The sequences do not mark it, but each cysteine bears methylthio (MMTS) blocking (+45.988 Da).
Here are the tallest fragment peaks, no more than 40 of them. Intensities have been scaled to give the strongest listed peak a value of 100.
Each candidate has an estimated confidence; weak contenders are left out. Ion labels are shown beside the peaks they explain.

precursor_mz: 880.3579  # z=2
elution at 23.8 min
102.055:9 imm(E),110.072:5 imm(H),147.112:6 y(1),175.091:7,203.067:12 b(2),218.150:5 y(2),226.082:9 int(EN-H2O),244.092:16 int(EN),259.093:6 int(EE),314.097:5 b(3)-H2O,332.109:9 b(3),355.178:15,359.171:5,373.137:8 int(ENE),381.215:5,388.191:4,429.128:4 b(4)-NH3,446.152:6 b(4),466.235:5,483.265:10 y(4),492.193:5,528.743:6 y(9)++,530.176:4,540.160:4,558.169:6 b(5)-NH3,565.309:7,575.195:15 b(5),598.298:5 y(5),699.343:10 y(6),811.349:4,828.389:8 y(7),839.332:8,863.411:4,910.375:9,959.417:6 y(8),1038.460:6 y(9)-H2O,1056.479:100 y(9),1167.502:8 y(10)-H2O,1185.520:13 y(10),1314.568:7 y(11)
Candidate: SDENEEPMETDQHAK (prob. 99%)
Mods: none; Precursor mass error: +0.6 ppm; Explained intensity: 78%; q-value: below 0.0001; Protein match: Heat shock 70 kDa protein 4 (HSPA4, A0A1D5PPF8); Species: Gallus gallus; Neutral mass: 1758.701 Da

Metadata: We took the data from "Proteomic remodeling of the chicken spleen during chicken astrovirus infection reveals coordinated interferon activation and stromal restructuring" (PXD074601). Sample from Gallus gallus. Sample details: strain: specific-pathogen-free White Leghorn; material: spleen; time: 4 days post-infection. The proteins had been digested by trypsin. Note that the instrument was Q Exactive.